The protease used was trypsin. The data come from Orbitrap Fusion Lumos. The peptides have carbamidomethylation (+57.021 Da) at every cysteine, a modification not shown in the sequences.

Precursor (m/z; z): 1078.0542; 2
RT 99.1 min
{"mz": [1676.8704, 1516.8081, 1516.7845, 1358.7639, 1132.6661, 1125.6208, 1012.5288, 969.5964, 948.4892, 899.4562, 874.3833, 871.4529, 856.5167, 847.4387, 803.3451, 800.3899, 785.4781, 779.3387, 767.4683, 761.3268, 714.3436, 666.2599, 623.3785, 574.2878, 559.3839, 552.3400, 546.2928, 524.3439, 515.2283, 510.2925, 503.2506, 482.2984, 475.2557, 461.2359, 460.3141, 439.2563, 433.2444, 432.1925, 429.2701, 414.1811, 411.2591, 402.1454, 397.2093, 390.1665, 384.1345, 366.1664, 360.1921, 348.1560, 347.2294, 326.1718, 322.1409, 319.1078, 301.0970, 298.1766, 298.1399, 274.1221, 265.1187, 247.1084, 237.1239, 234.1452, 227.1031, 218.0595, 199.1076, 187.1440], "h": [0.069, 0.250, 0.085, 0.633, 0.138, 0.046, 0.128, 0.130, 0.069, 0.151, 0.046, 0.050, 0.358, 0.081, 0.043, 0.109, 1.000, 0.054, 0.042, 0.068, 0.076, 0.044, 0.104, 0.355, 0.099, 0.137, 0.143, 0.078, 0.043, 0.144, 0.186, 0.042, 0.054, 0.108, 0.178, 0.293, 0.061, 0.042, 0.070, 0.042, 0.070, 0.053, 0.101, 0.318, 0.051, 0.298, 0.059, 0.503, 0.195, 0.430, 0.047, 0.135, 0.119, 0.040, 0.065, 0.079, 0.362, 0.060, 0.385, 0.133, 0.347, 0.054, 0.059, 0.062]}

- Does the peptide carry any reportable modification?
  The answer is no.

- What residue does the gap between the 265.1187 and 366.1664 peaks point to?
  The gap equals 101.0477 and corresponds to threonine (T), which has a residue mass of 101.0477.

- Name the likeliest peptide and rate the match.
  - TYTLCGTPEYLAPEVILSK | 99%

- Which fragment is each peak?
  [(785.4781, "y7"), (1358.7639, "y12"), (348.1560, "b3-H2O"), (326.1718, "internal-PEV"), (237.1239, "a2"), (265.1187, "b2"), (856.5167, "y8"), (574.2878, "internal-PEYLA"), (227.1031, "internal-PE"), (390.1665, "internal-PEY"), (366.1664, "b3"), (439.2563, "internal-PEVI"), (347.2294, "y3"), (503.2506, "internal-PEYL"), (460.3141, "y4"), (1132.6661, "y10"), (552.3400, "internal-PEVIL"), (319.1078, "internal-CGT"), (234.1452, "y2"), (969.5964, "y9"), (301.0970, "internal-CGT-H2O"), (461.2359, "b4-H2O"), (397.2093, "internal-APEV"), (559.3839, "y5"), (274.1221, "internal-LC"), (1676.8704, "y15"), (298.1399, "internal-APE"), (247.1084, "b2-H2O"), (199.1076, "internal-TP"), (779.3387, "b7-H2O"), (218.0595, "internal-CG"), (432.1925, "internal-TLCG"), (767.4683, "y7-H2O")]

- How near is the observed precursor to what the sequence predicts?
  The mass error is +0.9 ppm, as the calculated m/z is 1078.0532.

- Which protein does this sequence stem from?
  Protein kinase domain-containing protein (g.16810, A0A1B6EMR9, Cuerna arida), residues 220 to 238.

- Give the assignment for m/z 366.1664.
  The peak at m/z 366.1664 is assigned to b3, which represents the first 3 residues (TYT), charge 1+.